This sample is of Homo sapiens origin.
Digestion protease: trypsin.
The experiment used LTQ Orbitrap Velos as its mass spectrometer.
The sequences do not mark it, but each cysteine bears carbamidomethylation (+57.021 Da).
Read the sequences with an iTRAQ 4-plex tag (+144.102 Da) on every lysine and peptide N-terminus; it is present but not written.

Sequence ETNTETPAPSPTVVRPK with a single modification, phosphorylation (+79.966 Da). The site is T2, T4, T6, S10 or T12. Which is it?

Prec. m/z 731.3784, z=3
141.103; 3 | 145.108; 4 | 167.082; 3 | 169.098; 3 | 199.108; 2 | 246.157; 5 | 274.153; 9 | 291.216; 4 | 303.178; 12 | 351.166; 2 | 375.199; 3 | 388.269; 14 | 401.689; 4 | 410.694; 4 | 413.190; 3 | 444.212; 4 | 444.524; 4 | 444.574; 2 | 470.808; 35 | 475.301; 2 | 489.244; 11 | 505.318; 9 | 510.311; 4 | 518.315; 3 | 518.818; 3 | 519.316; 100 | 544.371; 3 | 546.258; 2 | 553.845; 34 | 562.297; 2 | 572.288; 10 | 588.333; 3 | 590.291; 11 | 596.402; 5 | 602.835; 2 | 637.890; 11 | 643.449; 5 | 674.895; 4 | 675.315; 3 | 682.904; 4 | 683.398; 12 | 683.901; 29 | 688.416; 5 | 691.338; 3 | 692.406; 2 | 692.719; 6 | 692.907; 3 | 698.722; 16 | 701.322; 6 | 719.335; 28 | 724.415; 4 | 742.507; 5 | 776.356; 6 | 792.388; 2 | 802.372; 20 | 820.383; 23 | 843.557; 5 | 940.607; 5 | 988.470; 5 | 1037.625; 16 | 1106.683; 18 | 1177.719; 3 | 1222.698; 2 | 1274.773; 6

The modification is placed on S10, which gives ETNTETPAPS[+79.9663]PTVVRPK. On the basis of y7 2+ at 470.808, y6 at 843.557 and y7 at 940.607, the site that fits is S10, not T12. When tested against y9 2+ at 602.835, b6 at 820.383 and b8 at 988.470, the placement at S10 holds and the placement at T6 does not. Agreement with b4 at 590.291, b5 at 719.335 and b6 at 820.383 is found for S10 but not for T4.

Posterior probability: 99%
Annotation:
291.216 → y1
388.269 → y2
544.371 → y3
742.507 → y5
843.557 → y6
940.607 → y7
470.808 → y7 2+
602.835 → y9 2+
274.153 → b1
375.199 → b2
489.244 → b3
590.291 → b4
719.335 → b5
820.383 → b6
988.470 → b8
505.318 → y8-H3PO4 2+
1106.683 → y9-H3PO4
553.845 → y9-H3PO4 2+
1177.719 → y10-H3PO4
1274.773 → y11-H3PO4
637.890 → y11-H3PO4 2+
688.416 → y12-H3PO4 2+
701.322 → b5-H2O
802.372 → b6-H2O
246.157 → a1
562.297 → a4
691.338 → a5
792.388 → a6
698.722 → parent-H3PO4 3+
141.103 → internal PA-CO
169.098 → internal PA
199.108 → internal TP
145.108 → intact tag